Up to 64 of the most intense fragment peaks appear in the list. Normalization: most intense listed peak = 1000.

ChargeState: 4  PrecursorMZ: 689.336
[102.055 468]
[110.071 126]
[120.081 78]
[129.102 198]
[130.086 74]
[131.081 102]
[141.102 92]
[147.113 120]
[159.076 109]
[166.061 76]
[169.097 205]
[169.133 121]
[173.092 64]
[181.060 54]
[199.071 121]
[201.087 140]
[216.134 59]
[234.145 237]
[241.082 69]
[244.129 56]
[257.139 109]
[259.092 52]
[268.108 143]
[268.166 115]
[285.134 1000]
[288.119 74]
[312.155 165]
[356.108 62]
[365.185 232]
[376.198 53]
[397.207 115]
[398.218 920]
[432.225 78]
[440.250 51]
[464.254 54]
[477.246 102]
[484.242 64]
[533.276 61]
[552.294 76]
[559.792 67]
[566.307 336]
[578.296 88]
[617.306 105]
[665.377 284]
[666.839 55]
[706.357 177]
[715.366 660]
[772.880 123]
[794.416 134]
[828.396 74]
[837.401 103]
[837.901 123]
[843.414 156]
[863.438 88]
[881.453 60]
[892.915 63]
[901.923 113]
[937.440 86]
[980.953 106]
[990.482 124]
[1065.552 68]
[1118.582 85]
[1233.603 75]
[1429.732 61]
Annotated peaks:
y1	147.113
y2	234.145
y3	365.185
y4	464.254
y5	578.296
y6	706.357
y7	843.414
y8	990.482
y9	1118.582
y9^2	559.792
y10	1233.603
y10^2	617.306
y11^2	666.839
y12	1429.732
y12^2	715.366
y12^3	477.246
y13^2	772.880
y14^2	837.401
y15^2	901.923
y16^2	937.440
y17^2	980.953
b2	285.134
b3	398.218
b5	566.307
b6	665.377
b7	794.416
b8	881.453
y1-H2O	129.102
y1-NH3	130.086
y2-H2O	216.134
y14-H2O^2	828.396
y15-H2O^2	892.915
b8-H2O	863.438
b8-H2O^2	432.225
a2	257.139
internal-SA-CO	131.081
internal-PA-CO	141.102
internal-SA	159.076
internal-PA	169.097
internal-AE-CO	173.092
internal-AE	201.087
internal-EE-H2O	241.082
internal-DK	244.129
internal-EE	259.092
internal-PAV	268.166
internal-ESA	288.119
internal-DPV	312.155
internal-PAVE	397.207
internal-PVDK	440.250
internal-PAVES	484.242
imm. E	102.055
imm. H	110.071
imm. F	120.081
y14^2 13C	837.901
First choice: FHIPAVESAEEDPVDKFHQNVMSK - near certain, 99%
Modifications: none
Calculated mass: 2753.3119 Da
Matched intensity: 91%
Cleavages seen: 21 of 23
Source protein: FACT complex subunit Ssrp1 (Ssrp, Q05344)
Position in protein: 165-188
Precursor neutral mass: 2753.315 Da
Order not fixed by the main ion series: F1-H2, P4-A5

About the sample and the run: The sample was taken from Drosophila melanogaster. The digest was prepared with trypsin. The instrument was Q Exactive, and the fragmentation method was HCD.